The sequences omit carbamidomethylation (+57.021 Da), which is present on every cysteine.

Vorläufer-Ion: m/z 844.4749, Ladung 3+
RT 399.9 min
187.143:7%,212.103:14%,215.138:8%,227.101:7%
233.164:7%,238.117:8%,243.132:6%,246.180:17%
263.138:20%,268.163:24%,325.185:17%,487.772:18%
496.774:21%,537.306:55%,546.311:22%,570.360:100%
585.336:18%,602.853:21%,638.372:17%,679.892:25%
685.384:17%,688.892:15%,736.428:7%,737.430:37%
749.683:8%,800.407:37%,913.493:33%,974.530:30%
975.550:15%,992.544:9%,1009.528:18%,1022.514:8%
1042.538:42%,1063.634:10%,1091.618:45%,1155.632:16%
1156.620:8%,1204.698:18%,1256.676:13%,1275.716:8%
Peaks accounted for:
y2	246.180
y5	570.360
y6	685.384
y7	800.407
y8	913.493
y9	1042.538
y10	1155.632
y11	1256.676
b7	737.430
b10	992.544
b10 2+	496.774
b11	1091.618
b11 2+	546.311
b12	1204.698
b12 2+	602.853
b13	1275.716
b13 2+	638.372
b14 2+	688.892
b10-H2O	974.530
b10-H2O 2+	487.772
b11-H2O 2+	537.306
b14-H2O 2+	679.892
b15-H2O 2+	736.428
internal TL-CO	187.143
internal PN	212.103
internal TL	215.138
internal EP	227.101
internal LE	243.132
internal PNL	325.185
Shortlist:
#1 RPGAILEPASVLATLELDDPNLVK (99%)
Modified residues: none; Theoretical neutral mass: 2530.4007 Da; Matched intensity: 82%; Cleavages seen: 12 of 23; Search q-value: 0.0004; Residues whose order the peaks leave open: R1-E7, P8-S10, P20-L22, V23-K24

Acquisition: Sample species: Trichoplax sp. H2. Digestion was done with trypsin. Note that the data were acquired on Q Exactive with HCD fragmentation.